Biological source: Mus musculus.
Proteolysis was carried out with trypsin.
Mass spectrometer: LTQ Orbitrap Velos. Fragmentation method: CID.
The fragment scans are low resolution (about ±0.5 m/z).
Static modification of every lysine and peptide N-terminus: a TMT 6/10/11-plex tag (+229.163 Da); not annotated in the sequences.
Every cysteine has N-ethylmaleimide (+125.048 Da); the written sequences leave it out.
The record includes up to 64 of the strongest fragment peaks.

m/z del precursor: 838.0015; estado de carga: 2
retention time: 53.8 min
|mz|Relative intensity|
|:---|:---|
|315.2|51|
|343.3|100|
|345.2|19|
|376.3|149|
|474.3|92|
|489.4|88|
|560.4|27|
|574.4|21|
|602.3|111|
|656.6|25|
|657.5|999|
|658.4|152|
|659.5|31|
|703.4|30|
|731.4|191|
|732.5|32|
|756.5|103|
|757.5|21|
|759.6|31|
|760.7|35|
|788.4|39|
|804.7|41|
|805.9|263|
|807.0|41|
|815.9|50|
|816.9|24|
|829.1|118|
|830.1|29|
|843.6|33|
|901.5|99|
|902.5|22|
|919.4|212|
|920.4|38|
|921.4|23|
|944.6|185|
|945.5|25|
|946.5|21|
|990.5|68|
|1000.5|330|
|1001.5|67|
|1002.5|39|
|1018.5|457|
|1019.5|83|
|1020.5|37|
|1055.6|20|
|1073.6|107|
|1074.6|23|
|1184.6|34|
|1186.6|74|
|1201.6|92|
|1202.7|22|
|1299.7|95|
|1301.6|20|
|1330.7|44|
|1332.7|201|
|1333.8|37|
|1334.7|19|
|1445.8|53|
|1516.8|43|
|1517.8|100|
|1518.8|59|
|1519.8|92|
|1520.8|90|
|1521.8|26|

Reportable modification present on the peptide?
No, there is none to report.

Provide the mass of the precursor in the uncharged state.
It comes to 1673.988 Da, via (m/z − 1.00728) × 2.

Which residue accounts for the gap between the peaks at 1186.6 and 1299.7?
That is a gap of 113.1, so it matches leucine or isoleucine (L/I) (residue mass 113.1).

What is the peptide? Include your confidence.
IMQETSVPALK, very high, 99%

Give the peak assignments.
- y4, 657.5
- b7, 1018.5
- b7-H2O, 1000.5
- b6, 919.4
- y10, 1332.7
- b4, 731.4
- y7, 944.6
- y4 13C, 658.4
- y1, 376.3
- p-H2O++, 829.1
- b3, 602.3
- y8, 1073.6
- y5, 756.5
- b1, 343.3
- b6-H2O, 901.5
- b10, 1299.7
- b2, 474.3
- y9, 1201.6
- y2, 489.4
- b7 13C, 1019.5
- b9, 1186.6
- a7, 990.5
- a1, 315.2
- b6 13C, 920.4
- y10 13C, 1333.8
- y9-NH3, 1184.6
- y6, 843.6
- b4 13C, 732.5
- a4, 703.4
- y3, 560.4
- y7 13C, 945.5
- y8 13C, 1074.6
- y9 13C, 1202.7
- y5 13C, 757.5
- a3, 574.4
- y8-H2O, 1055.6